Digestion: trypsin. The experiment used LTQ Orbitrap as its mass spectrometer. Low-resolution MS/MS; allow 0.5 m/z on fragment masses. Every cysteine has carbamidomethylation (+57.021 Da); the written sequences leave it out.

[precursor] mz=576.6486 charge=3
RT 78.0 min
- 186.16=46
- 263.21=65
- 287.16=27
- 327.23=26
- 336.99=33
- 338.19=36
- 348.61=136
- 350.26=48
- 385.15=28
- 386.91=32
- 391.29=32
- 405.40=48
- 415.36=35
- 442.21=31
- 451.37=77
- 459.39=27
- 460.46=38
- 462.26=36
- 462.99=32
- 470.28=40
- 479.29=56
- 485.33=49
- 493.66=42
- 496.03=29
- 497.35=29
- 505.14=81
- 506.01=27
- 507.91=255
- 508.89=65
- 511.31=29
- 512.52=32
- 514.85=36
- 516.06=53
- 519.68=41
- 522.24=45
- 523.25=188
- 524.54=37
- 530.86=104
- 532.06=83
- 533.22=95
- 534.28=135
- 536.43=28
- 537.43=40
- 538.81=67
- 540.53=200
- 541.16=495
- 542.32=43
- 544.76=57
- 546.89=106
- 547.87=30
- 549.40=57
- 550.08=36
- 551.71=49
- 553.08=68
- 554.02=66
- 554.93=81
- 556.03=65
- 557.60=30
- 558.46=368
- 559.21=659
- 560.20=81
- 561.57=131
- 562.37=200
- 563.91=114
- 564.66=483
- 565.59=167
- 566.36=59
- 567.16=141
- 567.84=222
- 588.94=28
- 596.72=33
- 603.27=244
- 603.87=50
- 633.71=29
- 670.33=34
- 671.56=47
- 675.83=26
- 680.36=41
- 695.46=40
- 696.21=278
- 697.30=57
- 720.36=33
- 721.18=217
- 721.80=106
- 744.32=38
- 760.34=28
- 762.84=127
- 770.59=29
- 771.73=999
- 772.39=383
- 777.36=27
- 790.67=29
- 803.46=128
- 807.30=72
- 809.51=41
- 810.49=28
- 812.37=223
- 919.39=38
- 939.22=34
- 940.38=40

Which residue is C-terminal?
Lysine, written K.

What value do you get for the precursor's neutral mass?
In daltons, 1726.924, from (m/z − 1.00728) × 3.

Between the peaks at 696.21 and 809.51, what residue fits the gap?
Here the gap is 113.30, a match for leucine or isoleucine (L/I) with its residue mass of 113.08.

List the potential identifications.
NATVHPGLELPLMMAK[Label:13C(6)] (secure, 99%)

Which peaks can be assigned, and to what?
b2: 186.16
b3: 287.16
y6(2+): 348.61
b5-H2O: 505.14
b5-H2O+i: 506.01
b10-H2O(2+): 507.91
b5: 523.25
y10(2+): 554.93
y11(2+) or b6-NH3: 603.27
y6: 696.21
y6+i: 697.30
y13(2+): 721.80
y14(2+): 771.73
y7: 809.51
b9: 919.39

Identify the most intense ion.
At m/z 771.73: y14(2+), corresponding to the last 14 residues (TVHPGLELPLMMAK), charge 2+.

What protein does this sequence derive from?
Phosphoribosyl pyrophosphate synthase-associated protein 1 (Prpsap1, Q9D0M1), residues 221 to 236.

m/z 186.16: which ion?
Ion: b2. m/z: 186.16. Corresponds to the first 2 residues (NA), charge 1+.

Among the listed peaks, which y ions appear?
y6, y7, y10, y13 and y14.